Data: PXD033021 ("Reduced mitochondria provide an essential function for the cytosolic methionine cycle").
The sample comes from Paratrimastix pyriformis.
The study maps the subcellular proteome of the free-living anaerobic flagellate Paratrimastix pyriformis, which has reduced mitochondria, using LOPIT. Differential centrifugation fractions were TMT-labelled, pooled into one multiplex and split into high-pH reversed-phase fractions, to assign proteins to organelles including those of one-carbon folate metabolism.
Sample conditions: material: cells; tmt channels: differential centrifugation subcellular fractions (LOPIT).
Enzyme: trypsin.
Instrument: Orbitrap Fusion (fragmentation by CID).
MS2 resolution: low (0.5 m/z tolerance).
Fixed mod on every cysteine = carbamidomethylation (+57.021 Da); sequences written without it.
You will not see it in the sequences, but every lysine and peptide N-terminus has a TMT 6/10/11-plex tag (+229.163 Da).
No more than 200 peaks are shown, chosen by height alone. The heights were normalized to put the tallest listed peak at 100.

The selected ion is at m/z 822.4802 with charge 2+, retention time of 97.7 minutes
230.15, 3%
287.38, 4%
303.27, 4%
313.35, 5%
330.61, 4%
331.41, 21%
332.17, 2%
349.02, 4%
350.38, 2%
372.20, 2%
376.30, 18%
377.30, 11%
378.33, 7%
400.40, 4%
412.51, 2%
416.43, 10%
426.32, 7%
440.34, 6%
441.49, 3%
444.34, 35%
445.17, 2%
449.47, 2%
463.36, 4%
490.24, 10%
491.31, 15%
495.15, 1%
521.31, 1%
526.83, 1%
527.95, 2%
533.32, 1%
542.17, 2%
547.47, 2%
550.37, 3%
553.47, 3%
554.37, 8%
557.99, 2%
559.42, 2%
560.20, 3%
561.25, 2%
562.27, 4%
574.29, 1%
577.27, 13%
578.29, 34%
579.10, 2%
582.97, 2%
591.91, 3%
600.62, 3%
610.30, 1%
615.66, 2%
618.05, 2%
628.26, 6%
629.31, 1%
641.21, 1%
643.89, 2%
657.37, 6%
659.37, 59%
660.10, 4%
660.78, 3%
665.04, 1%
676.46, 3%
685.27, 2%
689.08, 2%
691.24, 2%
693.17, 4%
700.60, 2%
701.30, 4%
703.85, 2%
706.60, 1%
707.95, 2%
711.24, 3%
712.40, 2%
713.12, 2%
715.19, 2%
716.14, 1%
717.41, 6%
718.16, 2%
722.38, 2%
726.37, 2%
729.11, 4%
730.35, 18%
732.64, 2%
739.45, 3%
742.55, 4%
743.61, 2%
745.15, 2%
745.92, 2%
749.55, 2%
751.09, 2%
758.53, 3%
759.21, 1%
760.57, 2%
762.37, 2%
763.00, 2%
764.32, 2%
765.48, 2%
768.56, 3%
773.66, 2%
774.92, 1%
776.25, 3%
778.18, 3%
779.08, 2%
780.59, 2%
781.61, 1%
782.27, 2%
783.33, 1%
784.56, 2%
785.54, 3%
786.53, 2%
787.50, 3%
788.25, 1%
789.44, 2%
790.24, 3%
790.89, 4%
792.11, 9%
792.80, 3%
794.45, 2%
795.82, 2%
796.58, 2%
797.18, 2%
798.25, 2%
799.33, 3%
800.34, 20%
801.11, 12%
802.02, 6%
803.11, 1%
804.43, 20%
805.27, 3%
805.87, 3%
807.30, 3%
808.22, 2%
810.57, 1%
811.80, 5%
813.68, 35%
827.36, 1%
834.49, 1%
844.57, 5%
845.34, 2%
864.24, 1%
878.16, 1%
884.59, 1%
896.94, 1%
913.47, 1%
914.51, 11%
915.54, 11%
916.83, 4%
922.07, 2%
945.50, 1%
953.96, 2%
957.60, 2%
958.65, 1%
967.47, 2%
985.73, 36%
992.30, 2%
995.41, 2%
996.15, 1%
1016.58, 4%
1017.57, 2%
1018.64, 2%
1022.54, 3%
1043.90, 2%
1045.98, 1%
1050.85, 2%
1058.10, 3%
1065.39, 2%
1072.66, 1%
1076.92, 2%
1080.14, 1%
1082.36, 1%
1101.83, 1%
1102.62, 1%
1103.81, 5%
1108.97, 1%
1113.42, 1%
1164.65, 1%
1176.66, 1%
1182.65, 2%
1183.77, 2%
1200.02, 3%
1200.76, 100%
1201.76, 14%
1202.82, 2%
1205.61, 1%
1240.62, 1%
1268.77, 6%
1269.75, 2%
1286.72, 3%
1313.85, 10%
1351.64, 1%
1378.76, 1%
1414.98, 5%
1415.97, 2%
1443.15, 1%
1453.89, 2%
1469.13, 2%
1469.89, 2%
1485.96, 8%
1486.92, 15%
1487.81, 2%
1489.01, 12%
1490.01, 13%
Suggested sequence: TLPSTANAPWK, almost certain
Modifications: only the fixed ones
Monoisotopic mass: 1642.9448 Da
Mass error: +0.6 ppm
Protein match: Uncharacterized protein (PAPYR_1968, A0ABQ8UVK9)
Position in protein: 379-389
Protein's organism: Paratrimastix pyriformis
Residues the ladder does not order: P3-S4
Fragment annotation:
  303.27 a1
  331.41 b1
  376.30 y1
  416.43 a2
  426.32 b2-H2O
  444.34 b2
  445.17 b2 iso1
  562.27 y2
  628.26 b4
  629.31 b4 iso1
  659.37 y3
  730.35 y4
  800.34 b6
  813.68 parent-H2O²⁺
  844.57 y5
  914.51 b7
  915.54 y6
  985.73 b8
  1016.58 y7
  1017.57 y7 iso1
  1200.76 y9
  1201.76 y9 iso1
  1268.77 b10
  1269.75 b10 iso1
  1313.85 y10